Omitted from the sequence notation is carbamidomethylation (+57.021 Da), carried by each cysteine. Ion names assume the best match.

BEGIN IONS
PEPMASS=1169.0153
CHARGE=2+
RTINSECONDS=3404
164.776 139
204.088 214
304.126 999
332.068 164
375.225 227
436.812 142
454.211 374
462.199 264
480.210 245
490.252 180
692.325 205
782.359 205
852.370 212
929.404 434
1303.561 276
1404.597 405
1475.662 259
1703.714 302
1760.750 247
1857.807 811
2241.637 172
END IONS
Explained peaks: y(3) +VEK (375.225) | y(4) +D (490.252) | y(6) +YE (782.359) | y(11) (1303.561) | y(12) +T (1404.597) | y(13) +A (1475.662) | y(15) +PM (1703.714) | y(15)++ (852.370) | y(16) +G (1760.750) | y(17) +P (1857.807) | y(17)++ (929.404) | b(5) (480.210) | b(5)-H2O (462.199) | internal-PGPMA (454.211)
Call: YTAGSPGPMATGDTFTYEDVEK
P(correct): 0.90
Modified residues: none | Formula: C102H149N23O38S | Calculated monoisotopic mass: 2336.0155 Da | Precursor mass error: +0.3 ppm | Backbone bonds with an ion: 9 of 21 | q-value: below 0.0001 | Source protein: Fraser extracellular matrix complex subunit 1 (FRAS1, F1N740) | Order taken from the database: Y1-S5, P8-M9, G12-T16, Y17-E18, V20-K22

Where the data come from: Source species: Bos taurus. Experimental condition: material: anterior pituitary; time: 21 weeks of age. Digestion protease: trypsin. Setup: Q Exactive HF, HCD.